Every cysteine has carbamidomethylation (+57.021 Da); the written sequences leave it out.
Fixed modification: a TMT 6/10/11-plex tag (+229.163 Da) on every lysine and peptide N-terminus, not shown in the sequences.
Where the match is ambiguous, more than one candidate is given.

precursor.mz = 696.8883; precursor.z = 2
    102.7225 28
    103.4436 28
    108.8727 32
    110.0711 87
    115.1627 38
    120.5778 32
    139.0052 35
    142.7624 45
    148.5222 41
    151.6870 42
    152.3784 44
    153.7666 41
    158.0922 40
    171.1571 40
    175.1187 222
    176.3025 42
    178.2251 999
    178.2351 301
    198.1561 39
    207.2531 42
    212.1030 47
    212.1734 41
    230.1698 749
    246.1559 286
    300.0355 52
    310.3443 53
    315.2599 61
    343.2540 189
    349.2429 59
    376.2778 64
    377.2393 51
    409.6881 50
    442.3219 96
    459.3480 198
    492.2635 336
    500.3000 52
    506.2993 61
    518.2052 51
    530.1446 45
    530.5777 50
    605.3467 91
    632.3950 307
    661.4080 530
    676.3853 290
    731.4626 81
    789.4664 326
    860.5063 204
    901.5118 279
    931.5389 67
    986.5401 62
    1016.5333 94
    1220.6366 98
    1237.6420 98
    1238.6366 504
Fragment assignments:
230.1698 → cleaved tag
492.2635 → b2
789.4664 → b5
676.3853 → b4
246.1559 → y2
901.5118 → y9
175.1187 → y1
860.5063 → b6
1016.5333 → y10
605.3467 → b3
931.5389 → b7
349.2429 → a1
377.2393 → b1
158.0922 → y1-NH3
ID: FDLALAASEAR
P(correct): 0.99
Modified residues: only the fixed ones | Theoretical neutral mass: 1391.7612 Da | Bonds covered: 9 of 10 | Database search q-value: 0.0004 | Species: Rattus norvegicus

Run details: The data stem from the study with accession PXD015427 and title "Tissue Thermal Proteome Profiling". This one is from Rattus norvegicus. The digestion used trypsin. Which instrument and fragmentation? Q Exactive and HCD.